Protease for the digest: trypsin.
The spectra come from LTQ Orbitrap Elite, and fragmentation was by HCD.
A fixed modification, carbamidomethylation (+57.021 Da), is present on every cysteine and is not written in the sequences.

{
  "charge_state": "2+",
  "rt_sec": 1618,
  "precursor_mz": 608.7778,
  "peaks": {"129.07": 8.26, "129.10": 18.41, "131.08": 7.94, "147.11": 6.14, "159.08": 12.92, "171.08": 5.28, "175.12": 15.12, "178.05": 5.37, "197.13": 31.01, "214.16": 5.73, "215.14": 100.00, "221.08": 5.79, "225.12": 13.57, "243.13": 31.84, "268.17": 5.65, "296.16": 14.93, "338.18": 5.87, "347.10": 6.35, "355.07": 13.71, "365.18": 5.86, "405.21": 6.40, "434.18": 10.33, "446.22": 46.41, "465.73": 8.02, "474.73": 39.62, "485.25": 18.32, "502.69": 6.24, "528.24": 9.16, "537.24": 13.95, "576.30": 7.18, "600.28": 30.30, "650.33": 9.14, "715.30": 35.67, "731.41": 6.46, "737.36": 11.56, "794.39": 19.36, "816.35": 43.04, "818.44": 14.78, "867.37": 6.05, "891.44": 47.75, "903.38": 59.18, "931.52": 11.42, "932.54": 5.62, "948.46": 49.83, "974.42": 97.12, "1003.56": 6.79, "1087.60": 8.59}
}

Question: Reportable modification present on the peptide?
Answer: Nope.

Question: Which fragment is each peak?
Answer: y1 +R (175.12), y2 +Y (338.18), y3 +F (485.25), y5 +DD (715.30), y6 +T (816.35), y7 +S (903.38), y8 +A (974.42), b2 +EI (243.13), b2-H2O (225.12), b3-H2O (296.16), a2 (215.14), internal-AS-CO (131.08), internal-AS (159.08)

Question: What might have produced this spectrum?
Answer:
  EIASTDDFYR - 99%

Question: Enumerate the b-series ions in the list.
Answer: b2.

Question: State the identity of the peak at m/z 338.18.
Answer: For m/z 338.18, the assignment is y2: the last 2 residues (YR), charge 1+.